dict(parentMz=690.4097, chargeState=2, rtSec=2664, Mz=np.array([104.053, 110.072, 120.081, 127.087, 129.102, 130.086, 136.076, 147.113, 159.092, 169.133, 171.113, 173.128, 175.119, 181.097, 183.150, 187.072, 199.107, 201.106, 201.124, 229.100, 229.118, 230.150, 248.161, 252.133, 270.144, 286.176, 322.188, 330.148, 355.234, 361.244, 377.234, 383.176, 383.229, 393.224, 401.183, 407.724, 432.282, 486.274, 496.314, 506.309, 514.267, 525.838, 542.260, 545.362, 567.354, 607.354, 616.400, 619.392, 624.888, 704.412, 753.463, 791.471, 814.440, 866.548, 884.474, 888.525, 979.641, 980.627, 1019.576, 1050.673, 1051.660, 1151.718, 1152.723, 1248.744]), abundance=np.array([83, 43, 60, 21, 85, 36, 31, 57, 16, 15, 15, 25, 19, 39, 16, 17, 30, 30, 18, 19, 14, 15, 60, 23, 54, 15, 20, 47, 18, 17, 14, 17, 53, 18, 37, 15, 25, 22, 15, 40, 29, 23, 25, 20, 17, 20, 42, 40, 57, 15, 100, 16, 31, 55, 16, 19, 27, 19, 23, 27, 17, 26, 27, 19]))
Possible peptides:
1. MPTALIHALALTK [0.99]
Chemical formula: C63H110N16O16S
Measured neutral mass: 1378.805 Da
Stretches of unproven order: none
Identified fragments: y1 at 147.113 | y2 at 248.161 | y3 at 361.244 | y4 at 432.282 | y5 at 545.362 | y6 at 616.400 | y7 at 753.463 | y7²⁺ at 377.234 | y8 at 866.548 | y9 at 979.641 | y10 at 1050.673 | y10²⁺ at 525.838 | y11 at 1151.718 | y12²⁺ at 624.888 | b2 at 229.100 | b3 at 330.148 | b4 at 401.183 | b5 at 514.267 | b10 at 1019.576 | y1-H2O at 129.102 | y1-NH3 at 130.086 | y2-H2O at 230.150 | y11-H2O²⁺ at 567.354 | b4-H2O at 383.176 | a2 at 201.106 | a5 at 486.274 | int(PT-CO) at 171.113 | int(PT-H2O) at 181.097 | int(PT) at 199.107 | int(PTA-H2O) at 252.133 | int(PTA) at 270.144 | int(TAL) at 286.176 | int(IHA) at 322.188 | int(PTAL) at 383.229 | int(HALA) at 393.224 | int(PTALI) at 496.314 | immonium M at 104.053 | immonium H at 110.072 | y11 13C at 1152.723

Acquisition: Digestion: trypsin. Which instrument and fragmentation? Q Exactive HF and HCD.